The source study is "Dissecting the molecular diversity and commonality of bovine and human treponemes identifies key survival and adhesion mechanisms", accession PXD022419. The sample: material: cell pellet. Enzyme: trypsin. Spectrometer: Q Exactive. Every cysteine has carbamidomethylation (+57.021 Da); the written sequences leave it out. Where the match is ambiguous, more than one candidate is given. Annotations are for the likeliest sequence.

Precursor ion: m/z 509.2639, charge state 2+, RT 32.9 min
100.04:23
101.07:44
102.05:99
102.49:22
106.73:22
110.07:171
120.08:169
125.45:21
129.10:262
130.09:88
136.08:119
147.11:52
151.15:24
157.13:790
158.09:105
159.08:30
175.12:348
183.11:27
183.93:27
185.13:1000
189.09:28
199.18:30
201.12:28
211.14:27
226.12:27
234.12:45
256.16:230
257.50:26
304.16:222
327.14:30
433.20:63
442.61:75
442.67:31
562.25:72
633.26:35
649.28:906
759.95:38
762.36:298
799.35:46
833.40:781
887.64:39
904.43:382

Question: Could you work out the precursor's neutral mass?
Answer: A neutral mass of 1016.513 Da follows from (m/z − 1.00728) × 2.

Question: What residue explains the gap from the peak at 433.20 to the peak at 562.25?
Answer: Spacing 129.05 -> glutamate (E), residue mass 129.04.

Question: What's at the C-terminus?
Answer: Arginine, i.e. R.

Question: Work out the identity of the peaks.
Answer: {"y1 +R": 175.12, "y2 +E": 304.16, "y3 +E": 433.20, "y4 +E": 562.25, "y5 +S": 649.28, "y6 +L": 762.36, "y7 +A": 833.40, "y8 +A": 904.43, "b2 +LA": 185.13, "b3 +A": 256.16, "y1-NH3": 158.09, "a2": 157.13, "internal-LS-H2O": 183.11, "internal-LS": 201.12, "imm E": 102.05}

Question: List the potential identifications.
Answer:
1. LAALSEEER - confident, 99%

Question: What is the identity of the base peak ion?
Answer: m/z 185.13 is assigned as b2, that is, the first 2 residues (LA), charge 1+.

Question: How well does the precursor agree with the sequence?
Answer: Calculated m/z: 509.2642; error: -0.6 ppm.

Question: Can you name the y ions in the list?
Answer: y1, y2, y3, y4, y5, y6, y7 and y8.

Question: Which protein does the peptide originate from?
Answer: Glycosyltransferase subfamily 4-like N-terminal domain-containing protein (HMPREF9195_00265, A0AA87NNJ1, Treponema medium), residues 372 to 380.